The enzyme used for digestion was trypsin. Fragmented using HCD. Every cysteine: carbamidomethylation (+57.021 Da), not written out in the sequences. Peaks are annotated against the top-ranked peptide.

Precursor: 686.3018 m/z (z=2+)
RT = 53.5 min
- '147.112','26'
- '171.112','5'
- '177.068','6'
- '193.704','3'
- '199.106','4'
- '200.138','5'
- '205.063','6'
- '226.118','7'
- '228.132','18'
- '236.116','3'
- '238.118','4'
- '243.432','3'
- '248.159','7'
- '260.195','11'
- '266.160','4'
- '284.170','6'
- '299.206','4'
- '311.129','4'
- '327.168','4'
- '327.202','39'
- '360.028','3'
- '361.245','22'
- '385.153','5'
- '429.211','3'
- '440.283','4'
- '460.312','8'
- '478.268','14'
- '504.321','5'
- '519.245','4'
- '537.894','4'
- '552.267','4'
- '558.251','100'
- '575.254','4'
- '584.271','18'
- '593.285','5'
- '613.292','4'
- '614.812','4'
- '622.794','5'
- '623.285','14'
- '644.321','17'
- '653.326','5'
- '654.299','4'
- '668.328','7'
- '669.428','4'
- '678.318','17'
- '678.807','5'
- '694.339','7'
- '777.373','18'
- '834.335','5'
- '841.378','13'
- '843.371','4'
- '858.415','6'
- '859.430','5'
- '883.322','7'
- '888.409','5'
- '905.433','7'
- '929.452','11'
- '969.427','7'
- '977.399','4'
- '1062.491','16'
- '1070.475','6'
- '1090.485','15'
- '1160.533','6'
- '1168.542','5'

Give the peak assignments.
{"147.112": "y1", "584.271": "y10^2+", "777.373": "y7-64", "478.268": "y4", "841.378": "y7", "260.195": "y2", "694.339": "y6", "905.433": "y8-64", "969.427": "y8", "205.063": "b2", "177.068": "a2", "1070.475": "y9", "593.285": "y5", "385.153": "b4-18", "654.299": "precursor-64^2+", "552.267": "y10-64^2+", "238.118": "b3-64", "575.254": "y10-18^2+"}

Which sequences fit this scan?
M[Oxidation]GPTQM[Oxidation]TDSMIK 99%